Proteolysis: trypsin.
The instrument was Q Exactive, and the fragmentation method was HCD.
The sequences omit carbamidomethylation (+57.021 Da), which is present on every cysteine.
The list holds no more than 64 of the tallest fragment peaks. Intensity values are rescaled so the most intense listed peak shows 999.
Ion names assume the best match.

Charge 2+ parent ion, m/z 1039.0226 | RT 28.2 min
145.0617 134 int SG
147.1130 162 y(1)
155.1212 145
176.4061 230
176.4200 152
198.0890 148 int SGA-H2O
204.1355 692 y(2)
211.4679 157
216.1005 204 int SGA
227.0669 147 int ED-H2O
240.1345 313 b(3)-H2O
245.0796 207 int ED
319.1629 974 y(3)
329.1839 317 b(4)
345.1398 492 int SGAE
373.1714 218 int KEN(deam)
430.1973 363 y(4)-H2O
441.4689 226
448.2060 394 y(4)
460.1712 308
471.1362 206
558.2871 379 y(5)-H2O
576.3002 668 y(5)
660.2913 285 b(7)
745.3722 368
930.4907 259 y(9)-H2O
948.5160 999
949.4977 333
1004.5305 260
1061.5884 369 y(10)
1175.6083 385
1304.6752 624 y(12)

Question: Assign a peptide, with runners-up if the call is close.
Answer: ISGAEDSIENIGTTIKEN(deam)GK
Posterior probability: 0.99

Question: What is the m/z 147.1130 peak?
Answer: The identity of the m/z 147.1130 peak is y(1): the last residue (K), charge 1+.

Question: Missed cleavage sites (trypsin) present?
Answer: It contains 1, located after K16.

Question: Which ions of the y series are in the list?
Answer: y1, y2, y3, y4, y5, y10 and y12.